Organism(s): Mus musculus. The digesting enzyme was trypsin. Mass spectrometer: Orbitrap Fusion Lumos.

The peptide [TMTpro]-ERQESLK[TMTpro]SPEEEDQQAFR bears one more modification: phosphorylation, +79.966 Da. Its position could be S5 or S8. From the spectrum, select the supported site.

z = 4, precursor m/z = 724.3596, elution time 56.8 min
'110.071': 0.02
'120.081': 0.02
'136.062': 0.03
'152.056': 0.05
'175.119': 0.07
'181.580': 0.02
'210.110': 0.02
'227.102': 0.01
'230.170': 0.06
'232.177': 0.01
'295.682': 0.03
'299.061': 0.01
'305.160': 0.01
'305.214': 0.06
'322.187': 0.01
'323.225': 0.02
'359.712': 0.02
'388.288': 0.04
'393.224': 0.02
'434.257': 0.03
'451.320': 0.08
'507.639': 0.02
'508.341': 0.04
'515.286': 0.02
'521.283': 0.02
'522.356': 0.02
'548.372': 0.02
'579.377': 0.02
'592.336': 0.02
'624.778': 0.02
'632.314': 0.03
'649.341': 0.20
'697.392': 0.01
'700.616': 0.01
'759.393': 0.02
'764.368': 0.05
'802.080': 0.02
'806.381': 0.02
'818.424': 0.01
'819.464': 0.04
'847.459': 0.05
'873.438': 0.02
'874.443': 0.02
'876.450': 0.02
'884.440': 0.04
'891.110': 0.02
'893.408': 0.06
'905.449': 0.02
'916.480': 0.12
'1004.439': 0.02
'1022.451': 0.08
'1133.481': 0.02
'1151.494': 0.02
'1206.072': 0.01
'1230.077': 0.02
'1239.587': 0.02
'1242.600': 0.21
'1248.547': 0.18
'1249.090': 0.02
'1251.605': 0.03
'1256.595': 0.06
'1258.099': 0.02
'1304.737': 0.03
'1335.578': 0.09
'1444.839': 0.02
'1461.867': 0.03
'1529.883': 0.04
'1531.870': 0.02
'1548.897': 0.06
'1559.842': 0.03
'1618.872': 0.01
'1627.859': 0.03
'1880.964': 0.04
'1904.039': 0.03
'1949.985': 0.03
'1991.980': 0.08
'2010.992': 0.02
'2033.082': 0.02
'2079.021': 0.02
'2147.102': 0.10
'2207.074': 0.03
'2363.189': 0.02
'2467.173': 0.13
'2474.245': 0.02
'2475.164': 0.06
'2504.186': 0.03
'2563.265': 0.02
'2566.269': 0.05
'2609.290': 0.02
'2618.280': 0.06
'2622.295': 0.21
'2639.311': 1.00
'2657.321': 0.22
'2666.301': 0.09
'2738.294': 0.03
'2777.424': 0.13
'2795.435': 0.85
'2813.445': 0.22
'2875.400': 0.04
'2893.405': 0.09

S5 is the modified position, so the peptide reads [TMTpro]-ERQES[Phospho]LK[TMTpro]SPEEEDQQAFR. The assignment to S5 agrees with y12++ at 884.440, y11 at 1335.578 and y13 at 1880.964, while the assignment to S8 does not.

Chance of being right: 0.99
Peak labels:
- y1, 175.119
- y2, 322.187
- y3, 393.224
- y4, 521.283
- y5, 649.341
- y6, 764.368
- y7, 893.408
- y8, 1022.451
- y9, 1151.494
- y10, 1248.547
- y10++, 624.778
- y11, 1335.578
- y12++, 884.440
- y13, 1880.964
- b1, 434.257
- b2++, 295.682
- b3++, 359.712
- b4, 847.459
- b7, 1559.842
- b15++, 1251.605
- y2-NH3, 305.160
- y5-NH3, 632.314
- y8-H2O, 1004.439
- y9-H2O, 1133.481
- y14-H3PO4, 1949.985
- y15-H3PO4, 2079.021
- y16-H3PO4, 2207.074
- y17-H3PO4, 2363.189
- b5-H3PO4, 916.480
- b6-H3PO4++, 515.286
- b7-H3PO4, 1461.867
- b8-H3PO4, 1548.897
- b11-H3PO4, 1904.039
- b12-H3PO4, 2033.082
- b15-H2O++, 1242.600
- a4, 819.464
- Imm-F, 120.081
- cleaved tag, 305.214